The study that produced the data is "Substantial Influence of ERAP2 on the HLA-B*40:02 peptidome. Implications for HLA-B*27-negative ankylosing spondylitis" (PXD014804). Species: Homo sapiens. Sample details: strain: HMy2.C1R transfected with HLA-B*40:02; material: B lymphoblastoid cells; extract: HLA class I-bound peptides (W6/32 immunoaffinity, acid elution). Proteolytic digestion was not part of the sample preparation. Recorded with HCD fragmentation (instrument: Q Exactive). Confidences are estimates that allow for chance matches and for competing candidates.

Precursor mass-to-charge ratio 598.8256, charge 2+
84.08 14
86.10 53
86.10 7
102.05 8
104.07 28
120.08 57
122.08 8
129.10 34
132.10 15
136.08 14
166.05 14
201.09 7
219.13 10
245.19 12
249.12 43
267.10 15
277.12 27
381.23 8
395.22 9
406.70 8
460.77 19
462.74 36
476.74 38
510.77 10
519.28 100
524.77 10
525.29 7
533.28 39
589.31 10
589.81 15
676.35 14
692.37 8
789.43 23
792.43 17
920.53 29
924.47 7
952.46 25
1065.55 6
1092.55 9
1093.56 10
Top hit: FEKNRNYIL
Confidence: high
Other possibilities: -
Formula: C55H85N15O15
Calculated monoisotopic mass: 1195.6350 Da
Error: +1.4 ppm
Share of listed intensity explained: 53%
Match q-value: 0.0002
Protein's organism: Homo sapiens
Assignments: y1 = 132.10, y2 = 245.19, y6 = 792.43, y7 = 920.53, y7²⁺ = 460.77, y8²⁺ = 525.29, b2 = 277.12, b7 = 952.46, b7²⁺ = 476.74, b8 = 1065.55, b8²⁺ = 533.28, b8-NH3²⁺ = 524.77, a2 = 249.12, a7 = 924.47, Imm-K-NH3 = 84.08, Imm-L/I = 86.10, Imm-E = 102.05, Imm-F = 120.08, Imm-Y = 136.08